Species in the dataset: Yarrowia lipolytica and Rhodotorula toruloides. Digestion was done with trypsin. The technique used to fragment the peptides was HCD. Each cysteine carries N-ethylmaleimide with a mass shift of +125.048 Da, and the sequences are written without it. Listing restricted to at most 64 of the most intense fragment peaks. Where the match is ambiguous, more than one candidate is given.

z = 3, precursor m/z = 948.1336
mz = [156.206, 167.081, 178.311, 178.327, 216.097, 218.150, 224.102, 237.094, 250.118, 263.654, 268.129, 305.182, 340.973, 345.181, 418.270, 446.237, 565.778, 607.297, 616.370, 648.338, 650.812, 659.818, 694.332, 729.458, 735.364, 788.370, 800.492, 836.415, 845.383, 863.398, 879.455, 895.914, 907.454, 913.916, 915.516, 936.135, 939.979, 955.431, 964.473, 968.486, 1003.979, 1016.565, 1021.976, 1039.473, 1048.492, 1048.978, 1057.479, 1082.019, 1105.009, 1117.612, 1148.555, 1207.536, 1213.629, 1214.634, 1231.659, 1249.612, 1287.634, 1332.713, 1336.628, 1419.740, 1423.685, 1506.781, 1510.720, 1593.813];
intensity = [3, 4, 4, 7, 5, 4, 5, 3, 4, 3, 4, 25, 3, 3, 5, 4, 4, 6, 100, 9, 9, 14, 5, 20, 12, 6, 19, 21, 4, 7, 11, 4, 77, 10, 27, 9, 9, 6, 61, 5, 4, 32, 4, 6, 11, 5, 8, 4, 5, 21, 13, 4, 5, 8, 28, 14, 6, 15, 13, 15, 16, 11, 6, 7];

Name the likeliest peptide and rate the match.
RTSTTTSTAGPSTSSSTNTTDALPTLSAK
Match probability: 99%

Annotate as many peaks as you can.
216.097 (int(TN)), 218.150 (y2), 305.182 (y3), 418.270 (y4), 446.237 (b4), 565.778 (b12-H2O++), 616.370 (y6), 648.338 (b6), 659.818 (b14-H2O++), 729.458 (y7), 735.364 (b7), 800.492 (y8), 836.415 (b8), 863.398 (b18++), 879.455 (a9), 907.454 (b9), 913.916 (b19++), 915.516 (y9), 939.979 (y19++), 955.431 (b20-H2O++), 964.473 (b10), 968.486 (y20++), 1003.979 (y21++), 1016.565 (y10), 1021.976 (b21++), 1048.492 (b22-H2O++), 1048.978 (b22-NH3++), 1057.479 (b22++), 1105.009 (b23-H2O++), 1117.612 (y11), 1148.555 (b12), 1213.629 (y12-H2O), 1214.634 (y12-NH3), 1231.659 (y12), 1249.612 (b13), 1332.713 (y13), 1336.628 (b14), 1419.740 (y14), 1423.685 (b15), 1506.781 (y15), 1510.720 (b16), 1593.813 (y16)